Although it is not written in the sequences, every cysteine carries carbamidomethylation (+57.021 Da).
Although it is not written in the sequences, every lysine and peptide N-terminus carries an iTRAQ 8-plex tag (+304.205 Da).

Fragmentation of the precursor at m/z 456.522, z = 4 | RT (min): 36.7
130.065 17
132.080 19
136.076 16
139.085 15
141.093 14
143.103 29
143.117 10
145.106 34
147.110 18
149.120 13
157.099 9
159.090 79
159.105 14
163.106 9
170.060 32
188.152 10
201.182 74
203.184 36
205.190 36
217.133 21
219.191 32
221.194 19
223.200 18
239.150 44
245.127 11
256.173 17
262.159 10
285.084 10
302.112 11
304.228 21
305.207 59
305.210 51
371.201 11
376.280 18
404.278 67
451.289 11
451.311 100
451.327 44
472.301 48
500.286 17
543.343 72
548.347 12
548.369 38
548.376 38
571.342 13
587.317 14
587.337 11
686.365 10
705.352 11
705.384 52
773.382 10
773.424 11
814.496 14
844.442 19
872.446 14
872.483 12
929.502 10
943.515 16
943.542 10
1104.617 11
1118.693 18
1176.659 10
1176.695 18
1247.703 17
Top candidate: VWDVRPFAPK [fairly confident]
Mods: only the fixed ones; Monoisotopic mass: 1822.0715 Da; Share of listed intensity explained: 21%; Bond coverage: 3 of 9; Taxon: Felis catus
Fragment ions: Imm-W (159.090) | tag ion (305.210) | int DVR (371.201) | a1 (376.280) | b1 (404.278) | y2 (548.369) | b3 (705.384) | y7 (1118.693)

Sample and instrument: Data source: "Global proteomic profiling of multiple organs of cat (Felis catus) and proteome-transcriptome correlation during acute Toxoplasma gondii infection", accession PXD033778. The specimen is from Felis catus. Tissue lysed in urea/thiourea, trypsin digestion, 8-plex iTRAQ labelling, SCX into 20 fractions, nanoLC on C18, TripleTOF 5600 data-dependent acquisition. Sample conditions: time: 7 days post-infection. Proteins were proteolysed with trypsin. Source instrument: TripleTOF 5600.